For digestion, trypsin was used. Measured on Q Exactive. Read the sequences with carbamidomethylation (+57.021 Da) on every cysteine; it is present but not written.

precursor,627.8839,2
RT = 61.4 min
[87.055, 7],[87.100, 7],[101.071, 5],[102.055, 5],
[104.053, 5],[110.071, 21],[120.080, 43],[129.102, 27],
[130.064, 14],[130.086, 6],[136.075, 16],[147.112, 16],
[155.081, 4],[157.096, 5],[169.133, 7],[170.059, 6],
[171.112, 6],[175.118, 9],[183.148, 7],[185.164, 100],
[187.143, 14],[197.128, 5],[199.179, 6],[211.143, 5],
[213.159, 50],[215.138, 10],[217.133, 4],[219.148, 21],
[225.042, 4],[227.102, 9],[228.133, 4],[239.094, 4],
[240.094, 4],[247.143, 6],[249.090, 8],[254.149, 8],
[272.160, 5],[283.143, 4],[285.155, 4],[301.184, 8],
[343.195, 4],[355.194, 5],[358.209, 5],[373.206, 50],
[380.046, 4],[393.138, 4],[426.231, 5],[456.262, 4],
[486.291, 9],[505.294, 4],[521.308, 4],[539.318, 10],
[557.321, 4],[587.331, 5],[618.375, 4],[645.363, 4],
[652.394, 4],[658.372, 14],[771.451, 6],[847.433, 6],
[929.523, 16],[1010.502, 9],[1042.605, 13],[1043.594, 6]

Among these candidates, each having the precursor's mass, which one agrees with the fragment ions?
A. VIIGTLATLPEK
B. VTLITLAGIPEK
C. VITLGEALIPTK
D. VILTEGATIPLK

Choice A (VIIGTLATLPEK).

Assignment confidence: confident, 99%
Explained peaks: 102.055 -> imm(E); 129.102 -> y1-H2O+; 130.086 -> y1-NH3+; 147.112 -> y1+; 171.112 -> internal IG; 183.148 -> internal LP-CO; 185.164 -> a2+; 187.143 -> internal TL-CO; 197.128 -> internal TL-H2O; 211.143 -> internal LP; 213.159 -> b2+; 215.138 -> internal TL; 227.102 -> internal PE; 254.149 -> internal IGT-H2O; 272.160 -> internal IGT; 343.195 -> internal GTLA; 355.194 -> y3-H2O+; 373.206 -> y3+; 456.262 -> y9-H2O++; 486.291 -> y4+; 587.331 -> y5+; 658.372 -> y6+; 771.451 -> y7+; 929.523 -> y9+; 1042.605 -> y10+